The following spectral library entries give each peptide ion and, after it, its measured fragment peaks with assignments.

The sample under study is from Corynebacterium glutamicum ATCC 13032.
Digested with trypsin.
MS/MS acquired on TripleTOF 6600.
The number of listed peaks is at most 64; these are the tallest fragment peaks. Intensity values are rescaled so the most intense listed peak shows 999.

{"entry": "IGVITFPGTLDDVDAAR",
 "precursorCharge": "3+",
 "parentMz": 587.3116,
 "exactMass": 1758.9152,
 "mz": [110.070, 120.079, 129.104, 130.081, 136.077, 155.081, 175.120, 187.124, 197.158, 201.119, 215.136, 256.134, 270.183, 300.163, 317.188, 325.143, 327.213, 330.159, 340.161, 343.204, 372.226, 376.188, 381.200, 423.230, 432.223, 456.262, 488.280, 514.780, 531.283, 541.254, 553.286, 555.322, 563.267, 581.320, 585.317, 599.284, 600.320, 624.311, 637.331, 646.315, 652.299, 657.343, 660.375, 661.374, 662.340, 691.347, 729.375, 733.388, 757.385, 761.340, 773.432, 783.346, 807.411, 831.454, 843.334, 858.389, 874.410, 909.607, 955.533, 986.529, 1032.500, 1074.632, 1331.751, 1904.007],
 "rel": [393, 591, 999, 591, 538, 591, 737, 740, 441, 412, 513, 548, 394, 392, 693, 292, 262, 262, 438, 206, 212, 206, 263, 276, 243, 206, 444, 399, 446, 243, 249, 300, 250, 399, 295, 312, 461, 206, 250, 498, 300, 256, 249, 249, 293, 263, 349, 405, 243, 909, 492, 262, 245, 226, 292, 299, 441, 213, 260, 307, 348, 211, 302, 219],
 "assignment": ["", "immonium F", "", "", "", "", "y1", "", "", "", "", "", "b3", "y3-NH3", "y3", "", "", "", "", "", "", "", "", "", "y4", "", "", "", "y5", "", "", "", "", "precursor-H2O^3", "", "", "", "", "", "y6", "", "", "", "", "", "", "", "", "", "y7", "", "", "", "", "", "", "y8", "", "", "", "y10", "", "", ""]}
Chance of being right: 99%

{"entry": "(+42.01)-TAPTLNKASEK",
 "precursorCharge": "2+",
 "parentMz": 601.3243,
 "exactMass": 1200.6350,
 "mz": [110.072, 129.106, 130.089, 147.111, 169.106, 171.111, 181.096, 197.106, 199.110, 209.083, 243.137, 250.111, 252.131, 258.159, 259.134, 314.163, 363.190, 392.821, 410.814, 426.227, 434.228, 443.235, 451.210, 468.218, 511.291, 529.720, 547.726, 548.287, 554.323, 562.320, 584.273, 598.320, 608.343, 625.378, 659.331, 668.317, 676.369, 682.403, 683.390, 687.352, 705.354, 713.367, 718.373, 789.454, 802.386, 823.426, 824.412, 830.601, 852.475, 872.453, 890.482, 900.490, 911.496, 970.549, 987.541, 1179.642],
 "rel": [376, 622, 535, 390, 377, 304, 376, 506, 622, 361, 463, 309, 448, 395, 361, 237, 376, 289, 289, 245, 637, 395, 390, 231, 451, 390, 309, 234, 448, 752, 376, 289, 329, 290, 390, 236, 999, 453, 163, 231, 145, 217, 217, 650, 217, 289, 86, 292, 164, 145, 882, 448, 238, 145, 376, 377],
 "assignment": ["", "", "", "y1", "", "", "", "", "", "", "", "", "", "", "", "", "y3", "", "", "", "y4", "", "", "", "", "", "", "", "", "y5", "", "", "", "", "y6-NH3", "", "y6", "", "", "", "", "", "", "y7", "", "", "", "", "", "", "y8", "", "", "", "y9", ""]}
Chance of being right: 99%